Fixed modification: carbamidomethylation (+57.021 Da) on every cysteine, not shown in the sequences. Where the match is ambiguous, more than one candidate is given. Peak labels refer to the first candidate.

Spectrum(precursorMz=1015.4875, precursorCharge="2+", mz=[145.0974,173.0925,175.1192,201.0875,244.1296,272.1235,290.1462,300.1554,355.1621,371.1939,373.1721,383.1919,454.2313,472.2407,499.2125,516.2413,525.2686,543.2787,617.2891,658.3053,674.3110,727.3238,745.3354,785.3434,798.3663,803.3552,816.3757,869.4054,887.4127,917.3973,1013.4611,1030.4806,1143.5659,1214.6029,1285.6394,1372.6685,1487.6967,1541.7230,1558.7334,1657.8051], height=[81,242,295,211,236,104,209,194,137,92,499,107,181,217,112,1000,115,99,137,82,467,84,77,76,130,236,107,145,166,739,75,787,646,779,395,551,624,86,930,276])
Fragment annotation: 516.2413: y4+; 1558.7334: y15+; 1030.4806: y9+; 1214.6029: y11+; 917.3973: y8+; 1143.5659: y10+; 1487.6967: y14+; 1372.6685: y13+; 373.1721: b4+; 674.3110: y6+; 1285.6394: y12+; 175.1192: y1+; 1657.8051: y16+; 173.0925: b2+; 244.1296: b3+; 803.3552: y7+; 472.2407: b5+; 201.0875: internal AE; 290.1462: y2+; 300.1554: internal AEV; 454.2313: b5-H2O+; 887.4127: b10+; 869.4054: b10-H2O+; 617.2891: y5+; 355.1621: b4-H2O+; 798.3663: b9-H2O+; 525.2686: b6-H2O+; 499.2125: y4-NH3+; 816.3757: b9+; 272.1235: internal AAE; 543.2787: b6+; 371.1939: internal AAEV; 1541.7230: y15-NH3+; 727.3238: b8-H2O+; 658.3053: b7+; 145.0974: a2+; 745.3354: b8+; 785.3434: y7-H2O+; 1013.4611: y9-NH3+
Leading candidate: TAAEVADSAALLNEGTPEDR (very high)
Molecular formula: C83H136N24O35; Precursor error: +0.2 ppm; Bond coverage: 17 of 19; From protein: AMP-activated protein kinase glycogen-binding domain-containing protein (SMACR_07073, A0A8S8ZLW7); Location: 923-942; Neutral mass: 2028.960 Da; Order not shown by the fragments: T1-A2, P17-E18

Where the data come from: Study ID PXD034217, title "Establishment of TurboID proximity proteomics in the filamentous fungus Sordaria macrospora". The sample was prepared from Sordaria macrospora. Recorded for this sample: material: mycelium; medium: Sordaria Westergaard's medium with 50 nM biotin and 40 mg/L arginine; time: 4 days growth; treatment: biotin boost 10 µM, 30 min; extract: biotin affinity purification (Strep-Tactin). Digestion: trypsin. Spectra from Q Exactive HF. Peaks come from MaxQuant's processed lists, in which most multiply charged fragments are given as 1+.